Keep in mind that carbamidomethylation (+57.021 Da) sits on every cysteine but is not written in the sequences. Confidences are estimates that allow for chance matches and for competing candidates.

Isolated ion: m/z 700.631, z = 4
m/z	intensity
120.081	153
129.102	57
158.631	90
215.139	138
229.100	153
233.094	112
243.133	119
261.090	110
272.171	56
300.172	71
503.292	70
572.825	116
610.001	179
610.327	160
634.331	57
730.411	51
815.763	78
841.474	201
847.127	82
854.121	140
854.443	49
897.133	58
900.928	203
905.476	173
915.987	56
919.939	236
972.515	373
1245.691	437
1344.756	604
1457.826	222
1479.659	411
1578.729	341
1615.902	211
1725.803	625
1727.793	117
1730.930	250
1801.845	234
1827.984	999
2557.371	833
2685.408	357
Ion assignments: y2+ +PR at 272.171; y10++ at 572.825; y11+ +T at 1245.691; y12+ +V at 1344.756; y13+ +I at 1457.826; y15+ +GT at 1615.902; y16+ +D at 1730.930; y17+ +P at 1827.984; y17+++ at 610.001; y23+ at 2557.371; b2+ +IE at 243.133; b7+ at 841.474; b8+ +M at 972.515; a2+ at 215.139; internal-MP at 229.100
Leading candidate: IELDRTIMPDGTIVTTVTTVQSRPR [0.90]
Modified residues: none
Backbone bonds with an ion: 10 of 24
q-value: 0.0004
Taxon: Homo sapiens
Order not fixed by the main ion series: I1-E2, L3-I7, G11-T12, T16-R23, P24-R25

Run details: Source organism: Homo sapiens. Recorded for this sample: strain: HCT116; material: cells; treatment: DSP crosslinking; extract: immunoprecipitation, on-bead tryptic digest. Protein digestion was performed with trypsin. Measurements were performed with Q Exactive Plus as the instrument. Charge deconvolution was applied to those fragments whose charge was readable.